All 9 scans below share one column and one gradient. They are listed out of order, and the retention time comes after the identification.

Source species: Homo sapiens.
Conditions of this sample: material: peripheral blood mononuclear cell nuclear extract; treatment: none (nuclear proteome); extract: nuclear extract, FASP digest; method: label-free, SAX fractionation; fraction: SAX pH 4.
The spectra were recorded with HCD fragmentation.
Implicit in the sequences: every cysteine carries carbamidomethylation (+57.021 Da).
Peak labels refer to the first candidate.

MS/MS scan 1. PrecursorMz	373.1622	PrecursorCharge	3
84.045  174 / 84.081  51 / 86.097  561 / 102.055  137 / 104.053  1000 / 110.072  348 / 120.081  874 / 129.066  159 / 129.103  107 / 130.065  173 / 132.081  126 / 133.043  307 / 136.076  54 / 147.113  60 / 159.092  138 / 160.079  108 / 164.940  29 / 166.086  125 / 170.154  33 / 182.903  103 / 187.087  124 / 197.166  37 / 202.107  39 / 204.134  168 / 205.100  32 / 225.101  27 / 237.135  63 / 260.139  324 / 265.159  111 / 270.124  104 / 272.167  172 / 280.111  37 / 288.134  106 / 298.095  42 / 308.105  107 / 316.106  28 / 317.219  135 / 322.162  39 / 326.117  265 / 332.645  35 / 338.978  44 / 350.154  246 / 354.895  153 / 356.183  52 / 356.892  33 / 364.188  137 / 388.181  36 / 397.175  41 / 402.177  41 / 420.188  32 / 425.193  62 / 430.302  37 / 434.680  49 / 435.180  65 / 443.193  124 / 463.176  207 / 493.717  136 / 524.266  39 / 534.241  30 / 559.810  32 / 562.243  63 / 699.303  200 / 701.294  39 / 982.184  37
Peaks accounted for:
166.086	y1 +F
326.117	y2 +C
463.176	y3 +H
562.243	y4 +V
699.303	y5 +H
350.154	y5(2+)
443.193	y6(2+) +W
493.717	y7(2+) +T
308.105	y2-18
205.100	a2
237.135	internal HV
260.139	internal TW-28
270.124	internal TW-18
288.134	internal TW
298.095	internal HC
425.193	internal TWH
104.053	immonium M
110.072	immonium H
120.081	immonium F
133.043	immonium C(cam)
159.092	immonium W
Call: MTWHVHCF (prob. 99%)
RT (min): 70.8

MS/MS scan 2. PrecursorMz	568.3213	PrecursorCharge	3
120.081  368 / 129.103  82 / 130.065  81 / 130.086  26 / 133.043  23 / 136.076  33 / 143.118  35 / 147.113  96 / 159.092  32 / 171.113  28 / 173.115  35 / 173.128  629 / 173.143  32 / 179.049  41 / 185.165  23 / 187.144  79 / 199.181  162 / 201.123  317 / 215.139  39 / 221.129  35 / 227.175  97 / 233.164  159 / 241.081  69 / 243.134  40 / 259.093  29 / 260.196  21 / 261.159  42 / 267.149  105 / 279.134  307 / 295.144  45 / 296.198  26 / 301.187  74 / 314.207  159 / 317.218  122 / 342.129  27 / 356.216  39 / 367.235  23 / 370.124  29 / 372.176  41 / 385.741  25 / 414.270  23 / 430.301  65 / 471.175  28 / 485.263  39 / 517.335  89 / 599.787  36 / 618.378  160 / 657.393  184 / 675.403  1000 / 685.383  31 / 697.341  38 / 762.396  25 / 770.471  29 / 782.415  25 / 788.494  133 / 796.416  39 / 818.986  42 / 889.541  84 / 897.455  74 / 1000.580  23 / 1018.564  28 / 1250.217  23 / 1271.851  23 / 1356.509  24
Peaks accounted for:
147.113	y1 +K
260.196	y2 +L
317.218	y3 +G
430.301	y4 +L
517.335	y5 +S
618.378	y6 +T
675.403	y7 +G
788.494	y8 +L
889.541	y9 +T
1018.564	y10 +E
201.123	b2 +TV
314.207	b3 +L
685.383	b6 +LEE
129.103	y1-18
130.086	y1-17
657.393	y7-18
770.471	y8-18
385.741	y8-18(2+)
296.198	b3-18
796.416	b7-18
897.455	b8-18
173.128	a2
143.118	internal LG-28
171.113	internal LG
187.144	internal TL-28
199.181	internal LL-28
215.139	internal TL
227.175	internal LL
241.081	internal EE-18
243.134	internal LE
259.093	internal EE
356.216	internal LLE
372.176	internal LEE
485.263	internal LLEE
Call: TVLLEEETLGTSLGLK (prob. 99%)
RT (min): 181.7

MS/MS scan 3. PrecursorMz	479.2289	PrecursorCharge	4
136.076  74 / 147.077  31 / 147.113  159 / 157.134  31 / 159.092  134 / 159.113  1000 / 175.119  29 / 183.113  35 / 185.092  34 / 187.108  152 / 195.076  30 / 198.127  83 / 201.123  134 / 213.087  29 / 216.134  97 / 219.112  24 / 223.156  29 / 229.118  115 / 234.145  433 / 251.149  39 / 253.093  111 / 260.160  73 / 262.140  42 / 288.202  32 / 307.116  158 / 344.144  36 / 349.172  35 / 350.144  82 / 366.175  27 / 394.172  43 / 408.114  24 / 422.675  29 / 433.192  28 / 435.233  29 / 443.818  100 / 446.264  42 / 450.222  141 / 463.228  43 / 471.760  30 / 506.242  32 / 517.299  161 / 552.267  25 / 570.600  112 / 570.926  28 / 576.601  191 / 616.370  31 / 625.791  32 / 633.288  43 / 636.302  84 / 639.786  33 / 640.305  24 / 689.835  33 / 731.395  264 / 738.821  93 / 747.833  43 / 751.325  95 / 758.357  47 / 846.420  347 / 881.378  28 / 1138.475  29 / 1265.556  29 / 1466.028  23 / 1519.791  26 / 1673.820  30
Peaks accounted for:
147.113	y1 +K
234.145	y2 +S
349.172	y3 +D
450.222	y4 +T
636.302	y5 +W
751.325	y6 +D
1265.556	y10
633.288	y10(2+)
689.835	y11(2+) +L
758.357	y12(2+) +H
576.601	y14(3+) +PD
187.108	b2 +SV
216.134	y2-18
433.192	y4-17
159.113	a2
185.092	internal PD-28
213.087	internal PD
223.156	internal HL-28
251.149	internal HL
253.093	internal DH
350.144	internal PDH
366.175	internal DHL
463.228	internal PDHL
159.092	immonium W
Call: SVPDHLKEQEDWTDSK (prob. 99%)
RT (min): 38.7

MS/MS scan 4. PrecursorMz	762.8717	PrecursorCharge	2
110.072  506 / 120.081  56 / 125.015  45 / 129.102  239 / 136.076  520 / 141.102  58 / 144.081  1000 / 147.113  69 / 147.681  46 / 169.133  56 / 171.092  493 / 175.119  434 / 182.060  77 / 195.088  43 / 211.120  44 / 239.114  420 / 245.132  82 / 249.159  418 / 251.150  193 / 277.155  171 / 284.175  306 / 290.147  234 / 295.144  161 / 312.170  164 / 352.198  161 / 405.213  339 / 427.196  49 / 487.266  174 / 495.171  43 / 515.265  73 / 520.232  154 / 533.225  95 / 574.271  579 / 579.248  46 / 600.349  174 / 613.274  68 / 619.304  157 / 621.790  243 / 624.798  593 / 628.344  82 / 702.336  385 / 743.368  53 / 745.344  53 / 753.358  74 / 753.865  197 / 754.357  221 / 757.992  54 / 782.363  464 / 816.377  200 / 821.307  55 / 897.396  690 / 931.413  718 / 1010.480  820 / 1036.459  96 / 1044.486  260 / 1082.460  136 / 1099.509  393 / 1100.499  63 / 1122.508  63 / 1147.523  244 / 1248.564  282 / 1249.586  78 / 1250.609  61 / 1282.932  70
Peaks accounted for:
175.119	y1 +R
405.213	y3 +TE
520.232	y4 +D
619.304	y5 +V
782.363	y6 +Y
897.396	y7 +D
1010.480	y8 +L
1147.523	y9 +H
574.271	y9(2+)
1248.564	y10 +T
624.798	y10(2+)
277.155	b2 +YL
515.265	b4 +TH
628.344	b5 +L
743.368	b6 +D
249.159	a2
487.266	a4
600.349	a5
753.865	parent-18(2+)
754.357	parent-17(2+)
211.120	internal TH-28
239.114	internal TH
251.150	internal HL
352.198	internal LTH
110.072	immonium H
136.076	immonium Y
Call: YLTHLDYVDTER (prob. 99%)
RT (min): 64.4

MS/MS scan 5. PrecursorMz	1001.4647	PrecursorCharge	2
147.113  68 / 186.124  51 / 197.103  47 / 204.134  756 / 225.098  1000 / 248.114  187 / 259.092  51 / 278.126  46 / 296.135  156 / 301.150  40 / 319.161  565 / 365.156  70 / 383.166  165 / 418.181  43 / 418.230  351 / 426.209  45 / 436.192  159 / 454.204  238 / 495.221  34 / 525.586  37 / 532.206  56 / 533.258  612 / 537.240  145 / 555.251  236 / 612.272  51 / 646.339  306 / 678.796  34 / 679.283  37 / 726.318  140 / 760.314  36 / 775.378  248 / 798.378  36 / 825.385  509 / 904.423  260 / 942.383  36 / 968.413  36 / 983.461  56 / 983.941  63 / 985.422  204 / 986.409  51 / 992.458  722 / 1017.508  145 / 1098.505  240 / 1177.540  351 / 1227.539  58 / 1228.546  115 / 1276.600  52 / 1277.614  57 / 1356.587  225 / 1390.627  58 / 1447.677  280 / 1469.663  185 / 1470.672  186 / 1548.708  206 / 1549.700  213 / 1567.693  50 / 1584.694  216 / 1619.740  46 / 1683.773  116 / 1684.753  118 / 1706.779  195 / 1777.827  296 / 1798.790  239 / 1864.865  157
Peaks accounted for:
147.113	y1 +K
204.134	y2 +G
319.161	y3 +D
418.230	y4 +V
533.258	y5 +D
646.339	y6 +I
775.378	y7 +E
904.423	y8 +E
1017.508	y9 +I
1177.540	y10 +C
1276.600	y11 +V
1447.677	y13 +GN
1548.708	y14 +T
1619.740	y15 +A
1706.779	y16 +S
1777.827	y17 +A
1864.865	y18 +S
225.098	b2 +HS
296.135	b3 +A
383.166	b4 +S
454.204	b5 +A
555.251	b6 +T
612.272	b7 +G
726.318	b8 +N
825.385	b9 +V
985.422	b10 +C
1098.505	b11 +I
1227.539	b12 +E
1356.587	b13 +E
678.796	b13(2+)
1469.663	b14 +I
1584.694	b15 +D
1683.773	b16 +V
1798.790	b17 +D
186.124	y2-18
301.150	y3-18
278.126	b3-18
365.156	b4-18
436.192	b5-18
537.240	b6-18
197.103	a2
426.209	a5
992.458	parent-18(2+)
259.092	internal EE
532.206	internal CIEE
1277.614	y11 13C
1470.672	b14 13C
1549.700	y14 13C
Call: HSASATGNVCIEEIDVDGK (prob. 99%)
RT (min): 71.6

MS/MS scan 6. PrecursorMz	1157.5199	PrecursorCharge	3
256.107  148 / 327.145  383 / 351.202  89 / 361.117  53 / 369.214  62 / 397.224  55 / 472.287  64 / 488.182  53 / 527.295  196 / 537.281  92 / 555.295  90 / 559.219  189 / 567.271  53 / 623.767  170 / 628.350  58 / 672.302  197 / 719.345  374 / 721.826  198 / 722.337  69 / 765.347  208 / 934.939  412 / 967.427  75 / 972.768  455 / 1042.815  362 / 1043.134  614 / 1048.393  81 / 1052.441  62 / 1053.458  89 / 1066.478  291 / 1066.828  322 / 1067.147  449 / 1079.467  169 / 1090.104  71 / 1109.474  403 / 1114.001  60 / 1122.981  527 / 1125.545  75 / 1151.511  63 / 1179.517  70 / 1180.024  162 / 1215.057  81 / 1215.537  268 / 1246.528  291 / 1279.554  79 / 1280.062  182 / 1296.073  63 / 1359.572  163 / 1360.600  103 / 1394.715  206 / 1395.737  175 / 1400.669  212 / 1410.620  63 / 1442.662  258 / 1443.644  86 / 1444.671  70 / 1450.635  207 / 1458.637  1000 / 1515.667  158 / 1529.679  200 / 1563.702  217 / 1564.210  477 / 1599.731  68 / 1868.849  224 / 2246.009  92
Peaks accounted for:
472.287	y4
719.345	y6 +CS
1052.441	y9 +SMD
1109.474	y10 +G
1246.528	y11 +H
623.767	y11(2+)
1442.662	y13 +PV
721.826	y13(2+)
1529.679	y14 +S
765.347	y14(2+)
1868.849	y17 +PLE
934.939	y17(2+)
1079.467	y19(2+) +CE
1122.981	y20(2+) +S
1179.517	y21(2+) +I
1215.057	y22(2+) +A
1279.554	y23(2+) +E
1359.572	y24(2+) +C
1458.637	y26(2+) +PT
1563.702	y28(2+) +PL
1066.478	y29(3+) +A
555.295	b5
1114.001	y20-18(2+)
256.107	b2-18
327.145	b3-18
537.281	b5-18
527.295	a5
1151.511	parent-18(3+)
361.117	internal CEA
369.214	internal SAPL
488.182	internal PTCE
559.219	internal PTCEA
672.302	internal PTCEAI
1180.024	y21(2+) 13C
1280.062	y23(2+) 13C
1564.210	y28(2+) 13C
Call: WSAPLPTCEAISCEPLESPVHGSMDCSPSLR (prob. 99%)
RT (min): 176.8

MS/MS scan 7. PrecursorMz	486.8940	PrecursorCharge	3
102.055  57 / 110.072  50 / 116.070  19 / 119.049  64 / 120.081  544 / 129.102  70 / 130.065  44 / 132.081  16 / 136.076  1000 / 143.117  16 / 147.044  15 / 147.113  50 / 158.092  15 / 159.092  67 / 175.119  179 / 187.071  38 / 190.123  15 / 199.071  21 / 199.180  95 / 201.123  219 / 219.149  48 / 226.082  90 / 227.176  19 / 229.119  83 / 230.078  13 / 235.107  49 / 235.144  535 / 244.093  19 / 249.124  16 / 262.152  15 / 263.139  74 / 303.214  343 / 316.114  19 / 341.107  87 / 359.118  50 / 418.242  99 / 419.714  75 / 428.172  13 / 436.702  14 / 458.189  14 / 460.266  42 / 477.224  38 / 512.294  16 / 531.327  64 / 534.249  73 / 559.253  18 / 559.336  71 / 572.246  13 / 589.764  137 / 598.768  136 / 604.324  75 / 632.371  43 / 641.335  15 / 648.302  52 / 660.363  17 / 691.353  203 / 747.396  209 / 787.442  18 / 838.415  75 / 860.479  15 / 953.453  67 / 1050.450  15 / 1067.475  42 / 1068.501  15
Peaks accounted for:
175.119	y1 +R
303.214	y2 +K
418.242	y3 +D
604.324	y4 +W
691.353	y5 +S
838.415	y6 +F
419.714	y6(2+)
953.453	y7 +D
477.224	y7(2+)
1067.475	y8 +N
534.249	y8(2+)
598.768	y9(2+) +E
648.302	y10(2+) +V
263.139	b2 +YV
158.092	y1-17
1050.450	y8-17
589.764	y9-18(2+)
235.144	a2
201.123	internal VE-28
226.082	internal EN-18
229.119	internal VE
230.078	internal ND
235.107	internal FS
244.093	internal EN
341.107	internal END-18
359.118	internal END
458.189	internal VEND
102.055	immonium E
120.081	immonium F
136.076	immonium Y
159.092	immonium W
Call: YVENDFSWDKR (prob. 99%)
RT (min): 61.4

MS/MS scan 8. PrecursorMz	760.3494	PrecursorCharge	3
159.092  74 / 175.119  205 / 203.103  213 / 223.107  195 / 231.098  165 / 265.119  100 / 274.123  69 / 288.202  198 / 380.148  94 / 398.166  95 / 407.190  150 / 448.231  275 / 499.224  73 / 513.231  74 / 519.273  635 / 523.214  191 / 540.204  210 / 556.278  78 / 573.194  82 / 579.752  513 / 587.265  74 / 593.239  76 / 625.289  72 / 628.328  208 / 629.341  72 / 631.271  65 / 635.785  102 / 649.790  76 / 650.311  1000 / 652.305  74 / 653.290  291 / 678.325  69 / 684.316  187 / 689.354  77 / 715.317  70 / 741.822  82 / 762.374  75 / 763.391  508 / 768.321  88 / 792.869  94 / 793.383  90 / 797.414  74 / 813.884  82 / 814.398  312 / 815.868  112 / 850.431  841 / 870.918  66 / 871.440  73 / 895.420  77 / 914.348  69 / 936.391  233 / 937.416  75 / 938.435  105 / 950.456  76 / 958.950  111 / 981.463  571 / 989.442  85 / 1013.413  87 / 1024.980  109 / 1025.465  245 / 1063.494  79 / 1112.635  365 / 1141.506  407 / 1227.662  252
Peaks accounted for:
175.119	y1 +R
448.231	y3 +IC
519.273	y4 +A
650.311	y5 +M
763.391	y6 +L
850.431	y7 +S
981.463	y8 +M
1141.506	y9 +C
813.884	y13(2+)
1024.980	y17(2+)
231.098	b2 +TE
540.204	b5 +DGH
653.290	b6 +I
768.321	b7 +D
1025.465	b9 +KE
513.231	b9(2+)
649.790	b11(2+) +LC
715.317	b12(2+) +M
958.950	y16-17(2+)
203.103	a2
274.123	internal LC
Call: TEDGHIDKELCMSLMAICR (prob. 99%)
RT (min): 146.5

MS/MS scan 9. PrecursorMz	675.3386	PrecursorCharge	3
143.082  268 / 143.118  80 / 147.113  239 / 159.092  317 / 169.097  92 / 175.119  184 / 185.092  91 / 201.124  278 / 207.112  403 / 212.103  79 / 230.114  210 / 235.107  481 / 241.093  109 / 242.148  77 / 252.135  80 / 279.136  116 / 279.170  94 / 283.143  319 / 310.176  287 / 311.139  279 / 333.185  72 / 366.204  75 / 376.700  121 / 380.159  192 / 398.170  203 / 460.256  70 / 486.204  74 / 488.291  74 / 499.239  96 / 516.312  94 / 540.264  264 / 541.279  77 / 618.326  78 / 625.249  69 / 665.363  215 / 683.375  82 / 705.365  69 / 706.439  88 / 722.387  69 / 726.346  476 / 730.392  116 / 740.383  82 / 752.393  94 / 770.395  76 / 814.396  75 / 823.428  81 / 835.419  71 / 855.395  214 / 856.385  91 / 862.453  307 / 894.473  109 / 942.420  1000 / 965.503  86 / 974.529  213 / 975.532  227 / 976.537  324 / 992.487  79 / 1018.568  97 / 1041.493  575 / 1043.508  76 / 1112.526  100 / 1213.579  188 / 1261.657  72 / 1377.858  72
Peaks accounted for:
147.113	y1 +K
310.176	y2 +Y
540.264	y4 +TE
726.346	y5 +W
855.395	y6 +E
942.420	y7 +S
1041.493	y8 +V
1112.526	y9 +A
1213.579	y10 +T
143.082	b2 +AA
230.114	b3 +S
683.375	b8
740.383	b9 +G
212.103	b3-18
665.363	b8-18
722.387	b9-18
894.473	b11-18
965.503	b12-18
169.097	internal PA
185.092	internal SP
242.148	internal LAG
159.092	immonium W
Call: AASPATLAGATAVSEWTEYK (prob. 99%)
RT (min): 165.0